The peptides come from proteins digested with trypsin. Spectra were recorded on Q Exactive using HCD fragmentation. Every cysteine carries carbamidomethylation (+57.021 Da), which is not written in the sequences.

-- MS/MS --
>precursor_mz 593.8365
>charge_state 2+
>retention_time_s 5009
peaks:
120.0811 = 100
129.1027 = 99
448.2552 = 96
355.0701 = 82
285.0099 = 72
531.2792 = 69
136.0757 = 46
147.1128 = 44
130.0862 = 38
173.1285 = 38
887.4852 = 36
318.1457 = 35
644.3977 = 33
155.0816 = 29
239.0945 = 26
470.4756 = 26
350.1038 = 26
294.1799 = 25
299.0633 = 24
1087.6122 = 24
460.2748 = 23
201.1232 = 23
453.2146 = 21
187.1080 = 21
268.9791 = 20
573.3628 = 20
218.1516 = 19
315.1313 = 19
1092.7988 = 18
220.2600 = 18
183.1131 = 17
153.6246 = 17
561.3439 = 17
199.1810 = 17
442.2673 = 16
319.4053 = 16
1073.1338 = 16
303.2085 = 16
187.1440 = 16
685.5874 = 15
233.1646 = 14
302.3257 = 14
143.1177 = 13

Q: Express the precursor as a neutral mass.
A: Computed: 1185.658 Da. Method: (m/z − 1.00728) × 2.

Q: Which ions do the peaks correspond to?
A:
147.1128  y1
218.1516  y2
460.2748  y4
573.3628  y5
644.3977  y6
887.4852  y8
1087.6122  y10
187.1080  b2
129.1027  y1-H2O
130.0862  y1-NH3
201.1232  y2-NH3
442.2673  y4-H2O
315.1313  internal NEA

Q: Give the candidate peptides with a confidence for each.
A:
* VSINEAIELAK: 99%

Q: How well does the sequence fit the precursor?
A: Compared with the calculated m/z (593.8375), the error amounts to -1.7 ppm.